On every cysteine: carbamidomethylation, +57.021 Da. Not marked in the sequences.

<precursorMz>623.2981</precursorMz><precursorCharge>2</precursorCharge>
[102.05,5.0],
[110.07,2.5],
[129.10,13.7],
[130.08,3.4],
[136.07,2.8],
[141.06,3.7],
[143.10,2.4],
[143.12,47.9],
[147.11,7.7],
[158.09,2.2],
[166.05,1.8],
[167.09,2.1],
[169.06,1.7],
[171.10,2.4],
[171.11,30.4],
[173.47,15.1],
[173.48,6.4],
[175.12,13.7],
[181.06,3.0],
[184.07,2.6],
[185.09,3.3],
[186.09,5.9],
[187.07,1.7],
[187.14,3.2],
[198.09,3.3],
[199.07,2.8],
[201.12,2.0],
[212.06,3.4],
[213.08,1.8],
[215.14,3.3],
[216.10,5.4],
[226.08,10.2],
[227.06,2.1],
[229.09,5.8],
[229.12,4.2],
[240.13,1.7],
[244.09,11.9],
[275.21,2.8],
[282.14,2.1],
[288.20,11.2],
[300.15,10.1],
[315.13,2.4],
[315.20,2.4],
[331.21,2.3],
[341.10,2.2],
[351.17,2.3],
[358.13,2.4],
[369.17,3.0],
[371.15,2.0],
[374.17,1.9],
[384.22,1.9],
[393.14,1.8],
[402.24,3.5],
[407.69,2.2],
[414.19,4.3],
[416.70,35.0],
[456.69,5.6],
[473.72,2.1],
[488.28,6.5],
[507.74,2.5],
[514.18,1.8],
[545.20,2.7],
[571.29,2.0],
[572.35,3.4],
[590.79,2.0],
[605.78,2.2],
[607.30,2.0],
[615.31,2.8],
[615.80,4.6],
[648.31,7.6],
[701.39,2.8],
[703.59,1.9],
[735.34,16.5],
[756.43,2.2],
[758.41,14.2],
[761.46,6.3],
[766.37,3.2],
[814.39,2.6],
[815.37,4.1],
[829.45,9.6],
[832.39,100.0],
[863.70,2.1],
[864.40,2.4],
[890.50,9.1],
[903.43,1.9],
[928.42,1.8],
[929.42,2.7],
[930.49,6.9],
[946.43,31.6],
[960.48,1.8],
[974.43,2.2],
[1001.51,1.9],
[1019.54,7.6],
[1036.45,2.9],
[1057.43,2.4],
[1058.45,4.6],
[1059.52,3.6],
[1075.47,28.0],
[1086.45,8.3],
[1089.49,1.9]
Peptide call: AVENPSCAEIR [0.99]
Elemental formula: C50H84N16O19S | Theoretical neutral mass: 1244.5819 Da | Intensity explained: 60% | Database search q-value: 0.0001 | Residues the ladder does not order: A1-V2, A8-E9
Marked peaks: E immonium (102.05), a2 (143.12), y1-NH3 (158.09), b2 (171.11), y1 (175.12), int PS (185.09), int VE-CO (201.12), int EN-CO (216.10), int EN-H2O (226.08), int VE (229.12), int EN (244.09), b3-H2O (282.14), y2 (288.20), b3 (300.15), y7-H2O 2+ (407.69), b4 (414.19), y7 2+ (416.70), y8 2+ (473.72), y4 (488.28), int PSCAE (545.20), y5 (648.31), y6 (735.34), y7 (832.39), y8-H2O (928.42), y8 (946.43), y9-NH3 (1058.45), y9 (1075.47)

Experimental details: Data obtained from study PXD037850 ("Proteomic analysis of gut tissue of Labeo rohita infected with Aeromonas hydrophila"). The biological material was derived from Labeo rohita. Experimental condition: material: intestine tissue; treatment: vehicle (PBS injection); time: 48 hours post infection. The proteins underwent trypsin digestion. Fragmentation by HCD; spectra measured on Orbitrap Fusion.